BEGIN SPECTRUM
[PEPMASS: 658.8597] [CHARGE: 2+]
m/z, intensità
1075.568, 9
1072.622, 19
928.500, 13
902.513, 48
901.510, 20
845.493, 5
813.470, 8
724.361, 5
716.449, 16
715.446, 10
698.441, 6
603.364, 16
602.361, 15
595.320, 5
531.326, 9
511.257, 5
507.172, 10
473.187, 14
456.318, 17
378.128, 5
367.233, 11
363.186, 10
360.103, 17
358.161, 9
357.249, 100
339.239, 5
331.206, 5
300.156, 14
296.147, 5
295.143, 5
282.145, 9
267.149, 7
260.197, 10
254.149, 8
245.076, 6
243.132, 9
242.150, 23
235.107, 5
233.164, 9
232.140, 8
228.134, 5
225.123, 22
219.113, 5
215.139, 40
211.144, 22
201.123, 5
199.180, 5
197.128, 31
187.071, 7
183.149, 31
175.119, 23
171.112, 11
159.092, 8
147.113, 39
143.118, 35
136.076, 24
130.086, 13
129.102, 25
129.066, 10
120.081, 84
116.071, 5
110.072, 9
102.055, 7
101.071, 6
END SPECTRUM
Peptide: AGLFDDEIVPIK
Confidence: almost certain, 99%
Precursor error: +1.9 ppm | Share of listed intensity explained: 43% | Bond coverage: 9 of 11 | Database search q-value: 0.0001 | Source protein: 3-ketoacyl-CoA thiolase (NCU09646, Q7S277) | Protein positions: 208-219
Peak labels:
* 101.071 = a2+
* 102.055 = imm(E)
* 120.081 = imm(F)
* 129.066 = b2+
* 129.102 = y1-H2O+
* 130.086 = y1-NH3+
* 147.113 = y1+
* 242.150 = b3+
* 260.197 = y2+
* 339.239 = y3-H2O+
* 357.249 = y3+
* 358.161 = internal DEI
* 360.103 = internal DDE
* 378.128 = internal FDD
* 456.318 = y4+
* 473.187 = internal DDEI
* 507.172 = internal FDDE
* 698.441 = y6+
* 813.470 = y7+
* 928.500 = y8+
* 1075.568 = y9+

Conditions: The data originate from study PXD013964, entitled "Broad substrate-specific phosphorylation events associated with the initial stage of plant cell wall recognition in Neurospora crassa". organism=Neurospora crassa. Recorded for this sample: strain: FGSC 2489; genotype: wild type; medium: Vogel's salts, pre-grown on 2% sucrose; treatment: glucomannodextrins; dose: 2 mM; time: 2 minute. Digest: trypsin. The instrument was Q Exactive.